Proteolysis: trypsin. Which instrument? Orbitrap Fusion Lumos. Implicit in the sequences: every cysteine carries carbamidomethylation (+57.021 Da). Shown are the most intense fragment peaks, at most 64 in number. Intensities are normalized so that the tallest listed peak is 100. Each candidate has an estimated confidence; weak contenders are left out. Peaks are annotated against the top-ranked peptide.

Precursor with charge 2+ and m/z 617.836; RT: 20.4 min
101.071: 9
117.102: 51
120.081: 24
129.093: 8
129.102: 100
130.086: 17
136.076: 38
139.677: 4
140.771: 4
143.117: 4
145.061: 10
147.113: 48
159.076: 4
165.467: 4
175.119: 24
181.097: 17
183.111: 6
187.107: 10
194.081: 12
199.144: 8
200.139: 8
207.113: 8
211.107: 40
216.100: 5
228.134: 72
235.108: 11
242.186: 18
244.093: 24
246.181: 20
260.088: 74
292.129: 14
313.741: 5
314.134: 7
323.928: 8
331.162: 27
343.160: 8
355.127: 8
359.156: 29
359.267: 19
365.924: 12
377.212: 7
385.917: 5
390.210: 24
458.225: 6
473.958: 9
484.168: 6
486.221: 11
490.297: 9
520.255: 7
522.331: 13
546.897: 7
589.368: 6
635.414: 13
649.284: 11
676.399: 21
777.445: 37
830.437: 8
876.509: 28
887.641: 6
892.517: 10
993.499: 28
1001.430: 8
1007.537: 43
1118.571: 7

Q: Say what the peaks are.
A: 129.10 y1-H2O+ | 228.13 b2+ | 147.11 y1+ | 1007.54 y8+ | 211.11 b2-NH3+ | 136.08 imm Y | 246.18 y2+ | 359.27 y3+ | 130.09 y1-NH3+ | 522.33 y4+ | 635.41 y5+ | 486.22 internal-DQEL | 892.52 y7+ | 101.07 imm Q | 200.14 a2+ | 343.16 b3+ | 1118.57 y9-NH3+

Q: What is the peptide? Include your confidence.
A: VQDQELYLVK (very strong, 99%)

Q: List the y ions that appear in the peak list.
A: y1, y2, y3, y4, y5, y7 and y8.

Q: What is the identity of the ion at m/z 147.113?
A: The ion observed at m/z 147.113 is y1+. It represents the last residue (K), charge 1+.

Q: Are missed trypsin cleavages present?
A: None were missed.